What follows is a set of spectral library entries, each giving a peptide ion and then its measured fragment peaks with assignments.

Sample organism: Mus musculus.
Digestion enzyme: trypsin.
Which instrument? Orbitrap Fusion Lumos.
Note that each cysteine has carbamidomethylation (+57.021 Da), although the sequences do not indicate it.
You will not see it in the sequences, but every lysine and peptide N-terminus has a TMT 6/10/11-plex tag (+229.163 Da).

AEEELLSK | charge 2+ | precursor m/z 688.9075
121.029 : 5,
136.076 : 62,
149.060 : 13,
169.134 : 3,
173.150 : 6,
175.119 : 7,
175.157 : 4,
176.160 : 6,
186.153 : 4,
188.160 : 6,
197.129 : 3,
223.108 : 9,
230.171 : 100 cleaved tag,
241.082 : 3,
251.103 : 5,
259.093 : 4,
273.213 : 14 a1,
290.115 : 3,
293.114 : 3,
301.208 : 20 b1,
303.224 : 4,
331.219 : 13,
376.277 : 46 y1,
388.136 : 3 int(EEE),
402.256 : 10 a2,
430.251 : 23 b2,
457.188 : 3,
463.309 : 37 y2,
473.330 : 3,
477.325 : 4,
505.320 : 10,
531.299 : 10 a3,
557.315 : 8,
559.294 : 20 b3,
576.393 : 22 y3,
592.352 : 34,
660.342 : 15,
679.903 : 4 prec-H2O++,
686.358 : 6,
705.436 : 14,
743.379 : 7,
773.426 : 11 a5,
782.390 : 3,
800.401 : 25,
801.420 : 47 b5,
818.521 : 8 y5,
834.479 : 6,
886.510 : 4 a6,
914.506 : 24 b6,
935.469 : 5,
947.564 : 8 y6,
963.464 : 6,
983.527 : 3 b7-H2O,
1001.538 : 7 b7,
1019.548 : 4,
1022.500 : 3,
1032.486 : 14,
1050.497 : 8,
1076.606 : 8 y7,
1147.644 : 7,
1201.665 : 4,
1218.682 : 15,
1219.682 : 30,
1222.690 : 19
Conf.: 98%

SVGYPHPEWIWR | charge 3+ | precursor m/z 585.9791
120.081 : 4,
136.076 : 42 Y immonium,
158.093 : 4 y1-NH3,
159.092 : 21 W immonium,
166.062 : 5,
175.119 : 21 y1,
176.160 : 3,
183.150 : 23,
188.160 : 3,
199.108 : 12 int(PE-CO),
207.125 : 15 int(PH-CO),
211.145 : 11,
226.083 : 3,
227.103 : 27 int(PE),
230.171 : 30 cleaved tag,
235.119 : 9 int(PH),
248.181 : 16,
272.176 : 6 int(WI-CO),
287.192 : 35,
289.208 : 4 a1,
294.146 : 4,
295.149 : 5,
299.151 : 3,
300.171 : 6 int(WI),
316.130 : 3 int(EW),
317.203 : 13 b1,
327.146 : 4,
340.188 : 3,
341.191 : 5,
344.173 : 14 y2-NH3,
346.152 : 3,
361.199 : 8 y2,
372.282 : 49,
376.277 : 19,
388.277 : 4 a2,
400.277 : 71,
413.183 : 28 int(PEW),
416.272 : 13 b2,
421.741 : 3,
435.738 : 3 b6++,
445.298 : 3 a3,
456.218 : 5,
473.293 : 92 b3,
473.330 : 5,
487.309 : 4,
489.361 : 3,
498.272 : 4,
526.268 : 6 int(PEWI),
542.366 : 3,
548.787 : 4 b8++,
558.361 : 34,
608.362 : 51 a4,
636.357 : 100 b4,
660.363 : 26 y4,
733.409 : 4 b5,
771.394 : 4 y5-H2O,
789.406 : 14 y5,
842.473 : 5 a6,
869.434 : 3 y6-NH3,
870.467 : 3 b6,
886.458 : 50 y6,
1023.517 : 4 y7,
1024.519 : 5 y7 iso1,
1121.573 : 4
Conf.: 99%

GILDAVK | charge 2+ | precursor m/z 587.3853
120.081 : 54,
136.076 : 75,
158.093 : 5,
173.150 : 5,
175.119 : 18,
176.160 : 5,
186.153 : 4,
188.160 : 7,
191.118 : 5,
223.108 : 5,
229.167 : 4,
230.171 : 100 cleaved tag,
248.181 : 28,
270.155 : 5,
273.213 : 4,
287.192 : 16 b1,
288.204 : 6,
315.260 : 6,
343.255 : 9,
344.214 : 12,
352.203 : 11,
372.282 : 13 a2,
375.274 : 4,
376.277 : 45 y1,
386.261 : 4,
400.277 : 15 b2,
403.251 : 6,
431.246 : 34,
442.324 : 4,
459.314 : 8,
473.329 : 5,
474.241 : 8,
475.345 : 7 y2,
513.361 : 8 b3,
516.336 : 9,
544.331 : 25,
546.382 : 24 y3,
556.331 : 21,
579.336 : 6,
584.325 : 4,
620.329 : 6,
628.388 : 33 b4,
645.379 : 9,
650.373 : 9,
658.378 : 7,
661.410 : 8 y4,
673.373 : 39,
699.426 : 16 b5,
703.399 : 19,
732.410 : 8,
742.395 : 28,
760.406 : 33,
774.437 : 6,
774.494 : 8 y5,
798.494 : 8 b6,
877.463 : 5,
895.474 : 8,
905.458 : 4,
923.469 : 7,
944.599 : 4,
1015.635 : 9,
1016.636 : 18,
1017.554 : 6,
1019.645 : 12
Conf.: 99%

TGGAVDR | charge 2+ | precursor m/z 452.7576
141.066 : 1,
143.118 : 2 int(AV-CO),
157.109 : 3 y1-H2O,
158.057 : 6,
158.093 : 19 y1-NH3,
171.113 : 2 int(AV),
173.150 : 3,
175.120 : 100 y1,
175.157 : 2,
176.160 : 3,
186.088 : 5 int(GGA),
186.154 : 3,
188.160 : 6,
212.104 : 2,
213.088 : 2,
215.103 : 2 int(VD),
216.099 : 3,
230.114 : 2,
230.171 : 29 cleaved tag,
238.083 : 1,
255.110 : 3,
257.162 : 5,
259.141 : 2 y5++,
269.125 : 2,
273.120 : 15 y2-NH3,
285.157 : 3 int(GGAV),
287.136 : 4,
287.193 : 2,
290.147 : 4 y2,
303.224 : 6 a1,
311.136 : 2,
331.219 : 6 b1,
338.183 : 2,
344.214 : 2,
345.226 : 3,
372.189 : 4 y3-NH3,
388.241 : 5 b2,
389.216 : 2 y3,
417.267 : 3 a3,
430.744 : 2,
443.752 : 2 prec-H2O++,
445.262 : 21 b3,
460.253 : 2 y4,
472.273 : 2,
488.305 : 25 a4,
502.284 : 6,
516.299 : 50 b4,
517.274 : 3 y5,
557.269 : 2 y6-NH3,
560.289 : 5,
574.296 : 11 y6,
587.373 : 7 a5,
601.353 : 1,
615.368 : 9 b5,
631.324 : 3,
658.411 : 2,
675.344 : 8,
703.355 : 2,
729.358 : 4,
730.396 : 12 b6,
732.366 : 4,
746.381 : 15,
747.381 : 27,
749.391 : 16
Conf.: 99%